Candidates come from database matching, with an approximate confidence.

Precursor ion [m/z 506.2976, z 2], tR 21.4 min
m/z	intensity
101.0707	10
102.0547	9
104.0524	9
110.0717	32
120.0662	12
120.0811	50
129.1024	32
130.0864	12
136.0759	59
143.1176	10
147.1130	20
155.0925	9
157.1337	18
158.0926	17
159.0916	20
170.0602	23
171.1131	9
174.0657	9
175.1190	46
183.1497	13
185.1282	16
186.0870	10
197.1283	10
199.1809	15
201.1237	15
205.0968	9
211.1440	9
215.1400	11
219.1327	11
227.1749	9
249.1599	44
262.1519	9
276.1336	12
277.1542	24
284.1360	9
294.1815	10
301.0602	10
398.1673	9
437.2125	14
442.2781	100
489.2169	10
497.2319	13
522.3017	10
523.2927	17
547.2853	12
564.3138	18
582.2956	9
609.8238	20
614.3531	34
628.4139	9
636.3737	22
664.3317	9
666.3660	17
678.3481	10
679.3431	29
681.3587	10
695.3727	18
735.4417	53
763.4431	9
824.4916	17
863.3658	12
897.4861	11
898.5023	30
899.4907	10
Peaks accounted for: 101.0707 immonium Q; 120.0811 immonium F; 129.1024 y1-H2O; 130.0864 y1-NH3; 136.0759 immonium Y; 147.1130 y1; 249.1599 a2; 262.1519 y4^2+; 277.1542 b2; 294.1815 y2; 523.2927 y4; 636.3737 y5; 735.4417 y6; 898.5023 y7
Top hit: IYVLTQFK
ID confidence: very high, 99%
Lower-ranked matches: none found
PTMs: none
Monoisotopic mass: 1010.5801 Da
Precursor mass error: +0.6 ppm
Bonds covered: 6 of 7
Protein: Glucose-1-phosphate adenylyltransferase 1 (glgC1, Q9KRB5)
Residues: 53-60
Species: Vibrio cholerae
Observed mass: 1010.581 Da

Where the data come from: Species of origin: Vibrio cholerae O1 biovar El Tor str. N16961. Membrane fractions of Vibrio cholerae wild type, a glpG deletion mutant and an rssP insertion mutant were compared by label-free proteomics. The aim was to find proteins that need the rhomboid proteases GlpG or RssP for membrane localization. Recorded for this sample: strain: N16961; material: membrane fraction; fraction: gel band 10. The protease here was trypsin. The spectra were recorded on Orbitrap Fusion Lumos.